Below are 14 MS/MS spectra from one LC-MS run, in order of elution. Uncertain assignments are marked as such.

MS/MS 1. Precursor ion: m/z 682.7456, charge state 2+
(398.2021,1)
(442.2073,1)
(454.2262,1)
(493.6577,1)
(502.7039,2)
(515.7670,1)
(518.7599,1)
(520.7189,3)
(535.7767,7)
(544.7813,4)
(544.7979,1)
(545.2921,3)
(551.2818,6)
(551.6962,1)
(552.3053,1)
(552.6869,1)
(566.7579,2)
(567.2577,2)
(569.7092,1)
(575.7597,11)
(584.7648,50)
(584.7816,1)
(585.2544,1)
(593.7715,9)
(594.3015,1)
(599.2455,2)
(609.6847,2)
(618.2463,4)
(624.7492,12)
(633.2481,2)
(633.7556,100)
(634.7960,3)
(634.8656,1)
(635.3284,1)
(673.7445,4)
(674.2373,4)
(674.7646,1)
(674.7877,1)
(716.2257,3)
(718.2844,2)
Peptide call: S[Phospho]RS[Phospho]RS[Phospho]PGSYK
Est. probability: 0.65
Neutral mass: 1363.477 Da
Annotated peaks: 454.2262 y4 | 551.2818 y5 | 599.2455 y9(2+) | 609.6847 b9(2+) | 633.7556 precursor-98(2+) | 673.7445 precursor-18(2+) | 674.2373 precursor-17(2+) | 716.2257 b5-98 | 718.2844 y6

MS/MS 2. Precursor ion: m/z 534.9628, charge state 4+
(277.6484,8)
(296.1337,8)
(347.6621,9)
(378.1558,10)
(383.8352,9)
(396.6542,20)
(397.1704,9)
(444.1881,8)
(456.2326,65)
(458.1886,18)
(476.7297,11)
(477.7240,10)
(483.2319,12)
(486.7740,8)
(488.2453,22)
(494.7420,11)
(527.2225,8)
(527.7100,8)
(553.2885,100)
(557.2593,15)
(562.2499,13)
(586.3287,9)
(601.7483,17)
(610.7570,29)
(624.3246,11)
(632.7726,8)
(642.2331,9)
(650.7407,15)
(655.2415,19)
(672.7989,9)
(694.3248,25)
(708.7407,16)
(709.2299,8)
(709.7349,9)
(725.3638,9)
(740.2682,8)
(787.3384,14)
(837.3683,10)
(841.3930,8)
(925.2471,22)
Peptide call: HASS[Phospho]S[Phospho]PES[Phospho]PKPAPAPGSHR
Est. probability: 0.30
Lower-ranked matches: HAS[Phospho]SS[Phospho]PES[Phospho]PKPAPAPGSHR - 0.10
Neutral mass: 2135.822 Da
Annotated peaks (top candidate): 296.1337 b3 | 456.2326 y4 | 553.2885 y5 | 624.3246 y6 | 708.7407 b12(2+) | 925.2471 b8-98

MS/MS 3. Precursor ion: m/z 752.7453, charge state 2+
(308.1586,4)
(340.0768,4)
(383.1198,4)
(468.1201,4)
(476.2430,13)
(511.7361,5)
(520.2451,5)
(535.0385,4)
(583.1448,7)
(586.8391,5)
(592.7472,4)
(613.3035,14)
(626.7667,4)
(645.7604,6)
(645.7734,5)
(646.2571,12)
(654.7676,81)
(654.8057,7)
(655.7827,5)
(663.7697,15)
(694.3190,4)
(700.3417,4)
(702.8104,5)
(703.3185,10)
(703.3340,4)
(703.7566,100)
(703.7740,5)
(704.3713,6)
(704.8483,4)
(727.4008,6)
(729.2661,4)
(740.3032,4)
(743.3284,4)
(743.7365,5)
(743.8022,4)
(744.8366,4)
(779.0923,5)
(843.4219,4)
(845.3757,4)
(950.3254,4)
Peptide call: C[Carbamidomethyl]MEC[Carbamidomethyl]GS[Phospho]SHDTLQ
Est. probability: 0.20
Lower-ranked matches: C[Carbamidomethyl]MEC[Carbamidomethyl]GSS[Phospho]HDTLQ - 0.10
Neutral mass: 1503.476 Da
Annotated peaks (top candidate): 476.2430 y4 | 613.3035 y5 | 703.7566 precursor-98(2+) | 743.7365 precursor-18(2+)

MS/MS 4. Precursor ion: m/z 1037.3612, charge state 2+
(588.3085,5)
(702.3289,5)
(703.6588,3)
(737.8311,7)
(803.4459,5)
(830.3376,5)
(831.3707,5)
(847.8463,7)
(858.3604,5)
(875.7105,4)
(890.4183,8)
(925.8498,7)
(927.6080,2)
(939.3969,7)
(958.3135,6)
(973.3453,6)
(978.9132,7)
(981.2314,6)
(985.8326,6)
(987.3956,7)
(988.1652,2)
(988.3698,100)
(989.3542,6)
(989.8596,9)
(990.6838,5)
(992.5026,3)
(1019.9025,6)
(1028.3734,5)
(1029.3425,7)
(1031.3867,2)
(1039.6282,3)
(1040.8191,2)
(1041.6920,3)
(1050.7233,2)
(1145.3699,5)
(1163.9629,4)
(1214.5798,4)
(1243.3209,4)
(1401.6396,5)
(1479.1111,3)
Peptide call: GS[Phospho]GGS[Phospho]S[Phospho]GDELREDDEPVK
Est. probability: 0.35
Neutral mass: 2072.708 Da
Annotated peaks: 702.3289 y6 | 831.3707 y7 | 847.8463 y15-98(2+) | 988.3698 precursor-98(2+) | 1145.3699 b11-98 | 1243.3209 b11 | 1401.6396 y12

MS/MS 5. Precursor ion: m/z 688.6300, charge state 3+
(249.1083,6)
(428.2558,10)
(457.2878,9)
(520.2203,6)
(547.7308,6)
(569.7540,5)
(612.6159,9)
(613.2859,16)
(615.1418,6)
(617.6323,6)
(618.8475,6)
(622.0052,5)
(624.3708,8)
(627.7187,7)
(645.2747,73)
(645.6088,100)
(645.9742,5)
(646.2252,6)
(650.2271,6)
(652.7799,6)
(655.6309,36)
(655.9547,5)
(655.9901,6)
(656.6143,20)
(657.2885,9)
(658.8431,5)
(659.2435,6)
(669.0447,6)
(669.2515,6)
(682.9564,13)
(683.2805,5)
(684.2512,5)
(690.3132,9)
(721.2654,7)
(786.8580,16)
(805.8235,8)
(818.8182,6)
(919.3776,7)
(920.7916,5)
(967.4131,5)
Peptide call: no reliable match
Neutral mass: 2062.868 Da

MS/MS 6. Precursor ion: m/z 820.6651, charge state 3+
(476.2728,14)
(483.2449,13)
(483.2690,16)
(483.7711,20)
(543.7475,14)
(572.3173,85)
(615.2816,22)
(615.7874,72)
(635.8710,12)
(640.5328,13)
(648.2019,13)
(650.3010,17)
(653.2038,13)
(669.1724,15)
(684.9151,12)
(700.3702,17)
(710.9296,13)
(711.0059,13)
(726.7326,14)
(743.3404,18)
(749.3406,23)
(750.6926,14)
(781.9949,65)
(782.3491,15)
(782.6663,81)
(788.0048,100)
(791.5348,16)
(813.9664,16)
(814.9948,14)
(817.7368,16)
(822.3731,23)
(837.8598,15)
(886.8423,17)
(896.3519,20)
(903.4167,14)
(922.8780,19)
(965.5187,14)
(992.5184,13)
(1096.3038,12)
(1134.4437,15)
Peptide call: EHYPVSS[Phospho]PSS[Phospho]PS[Phospho]PPAQPGGVSR
Est. probability: 0.25
Lower-ranked matches: EHYPVS[Phospho]SPSS[Phospho]PS[Phospho]PPAQPGGVSR - 0.10; EHYPVSS[Phospho]PS[Phospho]SPS[Phospho]PPAQPGGVSR - 0.05
Neutral mass: 2458.973 Da
Annotated peaks (top candidate): 483.2690 y10(2+) | 483.7711 y10(2+) M+1 | 572.3173 y6 | 615.2816 y12(2+) | 700.3702 y7 | 782.3491 b7-98 | 788.0048 precursor-98(3+) | 814.9948 precursor-17(3+) | 965.5187 y10 | 1134.4437 b21-18(2+)

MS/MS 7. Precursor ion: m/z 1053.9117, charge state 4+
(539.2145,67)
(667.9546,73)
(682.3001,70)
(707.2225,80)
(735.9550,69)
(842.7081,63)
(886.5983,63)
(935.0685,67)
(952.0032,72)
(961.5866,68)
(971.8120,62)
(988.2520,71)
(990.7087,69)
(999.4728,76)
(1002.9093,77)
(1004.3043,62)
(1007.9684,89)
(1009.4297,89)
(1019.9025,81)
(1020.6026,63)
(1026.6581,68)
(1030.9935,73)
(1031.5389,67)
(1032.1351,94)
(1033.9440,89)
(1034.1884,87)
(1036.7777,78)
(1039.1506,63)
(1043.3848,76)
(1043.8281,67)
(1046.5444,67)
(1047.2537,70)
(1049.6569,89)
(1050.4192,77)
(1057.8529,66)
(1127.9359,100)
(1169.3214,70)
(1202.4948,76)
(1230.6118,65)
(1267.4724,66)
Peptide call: unassigned
Neutral mass: 4211.618 Da

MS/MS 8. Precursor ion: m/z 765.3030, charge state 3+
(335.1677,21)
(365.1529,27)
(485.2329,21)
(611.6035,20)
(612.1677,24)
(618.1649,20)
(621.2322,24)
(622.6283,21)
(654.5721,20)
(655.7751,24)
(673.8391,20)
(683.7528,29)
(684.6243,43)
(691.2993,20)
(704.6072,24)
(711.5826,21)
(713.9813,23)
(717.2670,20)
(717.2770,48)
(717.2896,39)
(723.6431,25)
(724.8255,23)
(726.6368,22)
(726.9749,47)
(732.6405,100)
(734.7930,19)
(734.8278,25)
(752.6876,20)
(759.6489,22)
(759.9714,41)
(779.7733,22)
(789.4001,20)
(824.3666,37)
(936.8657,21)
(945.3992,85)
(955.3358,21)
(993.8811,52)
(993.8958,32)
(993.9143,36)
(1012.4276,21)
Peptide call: GSYGS[Phospho]DAEEEEYRQQLSEH
Est. probability: 0.25
Lower-ranked matches: GSY[Phospho]GSDAEEEEYRQQLSEH - 0.20; GS[Phospho]YGSDAEEEEYRQQLSEH - 0.10
Neutral mass: 2292.887 Da
Annotated peaks (top candidate): 485.2329 y4 | 732.6405 precursor-98(3+) | 824.3666 y13(2+) | 993.8958 y16(2+)

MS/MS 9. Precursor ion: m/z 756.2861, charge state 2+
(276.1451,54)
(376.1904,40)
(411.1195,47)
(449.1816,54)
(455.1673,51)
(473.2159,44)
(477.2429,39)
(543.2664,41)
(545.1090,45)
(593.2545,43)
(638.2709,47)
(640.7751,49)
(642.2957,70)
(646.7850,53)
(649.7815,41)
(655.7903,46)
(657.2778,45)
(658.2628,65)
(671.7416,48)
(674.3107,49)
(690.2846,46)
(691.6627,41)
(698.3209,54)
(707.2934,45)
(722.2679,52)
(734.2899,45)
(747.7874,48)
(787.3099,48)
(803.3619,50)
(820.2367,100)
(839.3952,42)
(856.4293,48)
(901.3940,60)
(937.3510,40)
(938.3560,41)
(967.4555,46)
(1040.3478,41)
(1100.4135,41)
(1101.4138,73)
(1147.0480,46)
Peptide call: VVDYSQFQES[Phospho]DD
Est. probability: 0.85
Molecular formula: C61H87N14O29P
Explained intensity: 27%
Protein's organism: Homo sapiens
Neutral mass: 1510.558 Da
Specificity: one end was not made by the enzyme
Annotated peaks: 477.2429 b4 | 545.1090 y4 | 674.3107 b6-18 | 707.2934 precursor-98(2+) | 722.2679 y6-98 | 820.2367 y6 | 839.3952 b7 | 937.3510 y8-98 | 938.3560 y8-98 M+1 | 967.4555 b8 | 1100.4135 y9-98

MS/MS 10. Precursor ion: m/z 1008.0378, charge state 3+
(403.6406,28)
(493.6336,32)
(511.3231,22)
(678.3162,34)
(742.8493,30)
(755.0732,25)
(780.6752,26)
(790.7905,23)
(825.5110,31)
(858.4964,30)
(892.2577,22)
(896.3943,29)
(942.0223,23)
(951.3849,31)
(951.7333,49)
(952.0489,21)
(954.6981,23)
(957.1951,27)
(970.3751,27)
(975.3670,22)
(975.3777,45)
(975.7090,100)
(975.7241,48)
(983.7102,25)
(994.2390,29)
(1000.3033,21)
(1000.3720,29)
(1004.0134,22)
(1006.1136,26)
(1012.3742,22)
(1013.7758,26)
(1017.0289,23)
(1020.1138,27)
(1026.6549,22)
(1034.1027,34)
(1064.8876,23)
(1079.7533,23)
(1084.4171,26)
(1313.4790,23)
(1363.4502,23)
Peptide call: GRLDSSEMDHSENEDY[Phospho]TMS[Phospho]S[Phospho]PLPGK
Est. probability: 0.10
Lower-ranked matches: GRLDSSEMDHS[Phospho]ENEDY[Phospho]TMSS[Phospho]PLPGK - 0.05; GRLDSSEMDHSENEDY[Phospho]T[Phospho]MSS[Phospho]PLPGK - 0.05; GRLDSS[Phospho]EMDHSENEDY[Phospho]TMSS[Phospho]PLPGK - 0.05
Neutral mass: 3021.092 Da
Annotated peaks (top candidate): 511.3231 y5 | 678.3162 y6 | 790.7905 y13-98(2+) | 975.3777 precursor-98(3+) | 975.7090 precursor-98(3+) M+1

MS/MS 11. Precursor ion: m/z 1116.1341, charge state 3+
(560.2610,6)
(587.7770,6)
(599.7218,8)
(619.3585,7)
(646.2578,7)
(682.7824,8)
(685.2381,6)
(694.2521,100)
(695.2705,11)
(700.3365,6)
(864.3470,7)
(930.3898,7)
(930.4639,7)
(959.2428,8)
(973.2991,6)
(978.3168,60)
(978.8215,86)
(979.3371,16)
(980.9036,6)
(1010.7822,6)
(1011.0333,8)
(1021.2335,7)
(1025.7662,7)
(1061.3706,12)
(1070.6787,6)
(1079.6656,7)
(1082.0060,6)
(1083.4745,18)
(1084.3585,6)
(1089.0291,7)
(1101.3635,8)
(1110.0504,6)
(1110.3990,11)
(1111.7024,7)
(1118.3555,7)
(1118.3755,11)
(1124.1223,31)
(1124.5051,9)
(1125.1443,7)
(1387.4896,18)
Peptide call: none found
Neutral mass: 3345.380 Da

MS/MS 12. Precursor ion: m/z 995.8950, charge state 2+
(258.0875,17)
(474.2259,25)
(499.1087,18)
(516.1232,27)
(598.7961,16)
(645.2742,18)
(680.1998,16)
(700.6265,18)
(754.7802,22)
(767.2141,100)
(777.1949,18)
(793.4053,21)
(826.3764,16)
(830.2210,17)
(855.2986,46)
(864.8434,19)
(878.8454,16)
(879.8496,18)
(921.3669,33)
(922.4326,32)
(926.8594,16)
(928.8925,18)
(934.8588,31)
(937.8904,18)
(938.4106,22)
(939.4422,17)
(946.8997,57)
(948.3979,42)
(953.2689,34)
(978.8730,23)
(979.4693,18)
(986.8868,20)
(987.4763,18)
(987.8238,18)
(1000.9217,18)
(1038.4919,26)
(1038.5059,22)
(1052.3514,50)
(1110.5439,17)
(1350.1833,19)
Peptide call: HPC[Carbamidomethyl]SLGSSLVADY[Phospho]SDSES
Est. probability: 0.15
Lower-ranked matches: HPC[Carbamidomethyl]SLGSSLVADYSDS[Phospho]ES - 0.10
Neutral mass: 1989.775 Da
Annotated peaks (top candidate): 767.2141 y6 | 878.8454 b16(2+) | 939.4422 b9 | 946.8997 precursor-98(2+) | 953.2689 y8 | 986.8868 precursor-18(2+) | 1038.5059 b10 | 1052.3514 y9

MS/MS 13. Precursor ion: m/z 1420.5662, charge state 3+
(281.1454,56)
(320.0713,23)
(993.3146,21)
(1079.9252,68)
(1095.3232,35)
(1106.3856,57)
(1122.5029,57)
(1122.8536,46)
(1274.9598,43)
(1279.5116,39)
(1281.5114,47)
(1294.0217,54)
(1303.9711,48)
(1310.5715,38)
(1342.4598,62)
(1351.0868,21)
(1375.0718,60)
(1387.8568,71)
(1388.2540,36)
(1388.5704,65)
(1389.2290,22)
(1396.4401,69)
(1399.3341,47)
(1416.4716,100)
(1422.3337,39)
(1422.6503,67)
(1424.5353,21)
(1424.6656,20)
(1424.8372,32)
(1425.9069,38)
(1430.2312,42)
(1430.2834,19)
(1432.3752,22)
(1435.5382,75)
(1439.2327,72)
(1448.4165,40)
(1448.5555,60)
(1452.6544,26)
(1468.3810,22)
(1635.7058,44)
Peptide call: no peptide assigned
Neutral mass: 4258.677 Da

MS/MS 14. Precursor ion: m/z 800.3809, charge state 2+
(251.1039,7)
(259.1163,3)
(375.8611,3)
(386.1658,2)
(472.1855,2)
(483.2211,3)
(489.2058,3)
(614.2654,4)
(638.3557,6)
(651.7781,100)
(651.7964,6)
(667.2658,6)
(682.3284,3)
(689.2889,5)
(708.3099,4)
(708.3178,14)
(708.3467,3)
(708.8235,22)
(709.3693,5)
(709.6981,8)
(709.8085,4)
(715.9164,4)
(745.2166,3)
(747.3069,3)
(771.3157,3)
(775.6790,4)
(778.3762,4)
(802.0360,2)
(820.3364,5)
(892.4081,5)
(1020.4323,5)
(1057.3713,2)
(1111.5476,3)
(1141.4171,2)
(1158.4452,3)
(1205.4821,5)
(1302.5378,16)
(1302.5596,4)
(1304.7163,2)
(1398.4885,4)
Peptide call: ALLPGEGAAMAEY[Phospho]VK
Est. probability: 0.99
Molecular formula: C68H111N16O24PS
Explained intensity: 63%
Neutral mass: 1598.747 Da
Specificity: one end was not made by the enzyme
Annotated peaks: 472.1855 y3-17 | 483.2211 int(PGEGAA) | 489.2058 y3 | 638.3557 b7 | 651.7781 y12(2+) | 689.2889 y5 | 708.3178 y13(2+) | 708.8235 y13(2+) M+1 | 820.3364 y6 | 1111.5476 b12 | 1205.4821 y11 | 1302.5378 y12

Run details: Species of origin: Homo sapiens. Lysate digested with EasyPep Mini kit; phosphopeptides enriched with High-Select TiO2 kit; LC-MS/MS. Conditions of this sample: strain: HEK293T; material: cell lysate; extract: TiO2 phosphopeptide enrichment. Digestion enzyme: trypsin.